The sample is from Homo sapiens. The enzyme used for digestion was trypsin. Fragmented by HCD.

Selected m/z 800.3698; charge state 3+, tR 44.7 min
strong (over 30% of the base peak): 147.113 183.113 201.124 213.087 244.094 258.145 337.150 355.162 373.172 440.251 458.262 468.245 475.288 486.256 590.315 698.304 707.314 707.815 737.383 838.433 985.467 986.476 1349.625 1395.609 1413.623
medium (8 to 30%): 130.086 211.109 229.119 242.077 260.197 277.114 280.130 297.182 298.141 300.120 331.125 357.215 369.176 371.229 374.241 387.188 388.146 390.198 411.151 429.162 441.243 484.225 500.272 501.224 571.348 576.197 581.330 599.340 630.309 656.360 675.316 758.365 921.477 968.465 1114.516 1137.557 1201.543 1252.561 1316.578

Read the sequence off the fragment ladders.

Neutral mass 2398.088 Da (precursor m/z 800.3698, 3+).

With water plus a proton (19.018) as the starting point, the y ladder from the C-terminus reads:
y1 147.113: +128.095 = K
y2 260.197: +113.084 = L/I
y3 374.241: +114.044 = N
y4 475.288: +101.047 = T
y5 590.315: +115.027 = D
y6 737.383: +147.068 = F
y7 838.433: +101.050 = T
y8 985.467: +147.034 = M(+15.99)
y9 1114.516: +129.049 = E
y10 1201.543: +87.027 = S
y11 1316.578: +115.035 = D
y12 1413.623: +97.045 = P
What is left from the last y ion to MH+: 985.47 = a stretch that the mass alone does not identify

We read the b series from the N-terminus, starting from a proton (1.007):
b2 229.119: +228.112 = tentatively D + L/I, or E + V, or M + P, order unknown
b4 373.172: +144.053 = tentatively G + S, order unknown
b5 486.256: +113.084 = L/I
b6 599.340: +113.084 = L/I
b7 656.360: +57.020 = G
b(n) 986.476: +330.116 = a stretch that the mass alone does not identify

So far the sequence reads <gap 228.112><gap 144.053>LLG<gap 330.116>PDSEM[+15.9949]TFDTNLK, with masses in place of the unread parts. I and L are not distinguished.

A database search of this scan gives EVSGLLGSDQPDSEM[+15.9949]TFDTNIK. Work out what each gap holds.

- EV: calculated 228.111, observed 228.112
- SG: calculated 144.053, observed 144.053
- SDQ: calculated 330.118, observed 330.116
Peptide mass: 2398.085 Da (calculated).

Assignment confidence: 99%
Fragment ions: 707.815 -> y12²⁺ isotope | 707.314 -> y12²⁺ | 838.433 -> y7 | 1413.623 -> y12 | 201.124 -> a2 | 475.288 -> y4 | 355.162 -> b4-H2O | 737.383 -> y6 | 590.315 -> y5 | 986.476 -> b10 | 468.245 -> b5-H2O | 985.467 -> y8 | 486.256 -> b5 | 458.262 -> y4-NH3 | 258.145 -> internal SGL | 373.172 -> b4 | 698.304 -> y12-H2O²⁺ | 213.087 -> internal PD | 1349.625 -> y12-CH4SO | 1395.609 -> y12-H2O | 147.113 -> y1 | 244.094 -> internal DQ | 1201.543 -> y10 | 599.340 -> b6 | 260.197 -> y2 | 229.119 -> b2 | 581.330 -> b6-H2O | 1114.516 -> y9 | 388.146 -> internal GSDQ | 298.141 -> b3-H2O | 300.120 -> internal PDS | 331.125 -> internal SDQ | 371.229 -> internal SGLL | 374.241 -> y3 | 675.316 -> y12-CH4SO²⁺ | 211.109 -> b2-H2O | 130.086 -> y1-NH3 | 429.162 -> internal PDSE | 968.465 -> b10-H2O | 576.197 -> internal PDSEM[+15.9949] | 1316.578 -> y11 | 357.215 -> y3-NH3 | 656.360 -> b7 | 571.348 -> a6